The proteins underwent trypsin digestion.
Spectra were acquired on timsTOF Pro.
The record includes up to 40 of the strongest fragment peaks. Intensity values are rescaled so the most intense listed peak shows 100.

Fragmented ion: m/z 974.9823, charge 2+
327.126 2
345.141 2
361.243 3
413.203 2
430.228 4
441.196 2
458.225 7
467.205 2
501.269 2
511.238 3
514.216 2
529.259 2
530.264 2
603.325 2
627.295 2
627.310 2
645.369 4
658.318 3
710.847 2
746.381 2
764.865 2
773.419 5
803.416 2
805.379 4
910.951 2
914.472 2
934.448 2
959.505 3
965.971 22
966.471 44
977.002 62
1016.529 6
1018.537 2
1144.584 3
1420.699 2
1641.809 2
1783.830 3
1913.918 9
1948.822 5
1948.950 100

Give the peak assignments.
361.243 [y3]; 645.369 [y5]; 773.419 [y6]; 959.505 [y7]; 1016.529 [y8]; 1144.584 [y9]; 1420.699 [y11]; 710.847 [y11++]; 746.381 [y12++]; 910.951 [y15++]; 345.141 [b3]; 458.225 [b4]; 529.259 [b5]; 805.379 [b7]; 327.126 [b3-H2O]; 441.196 [b4-NH3]; 658.318 [b6-H2O]; 430.228 [a4]; 501.269 [a5]; 965.971 [prec-H2O++]; 966.471 [prec-NH3++]; 1948.950 [prec]

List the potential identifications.
QTDLAFEQGWQFHLTK
Match confidence: almost certain, 99%

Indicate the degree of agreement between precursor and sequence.
Computed m/z 974.9812, giving +1.1 ppm error.

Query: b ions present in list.
b3, b4, b5 and b7.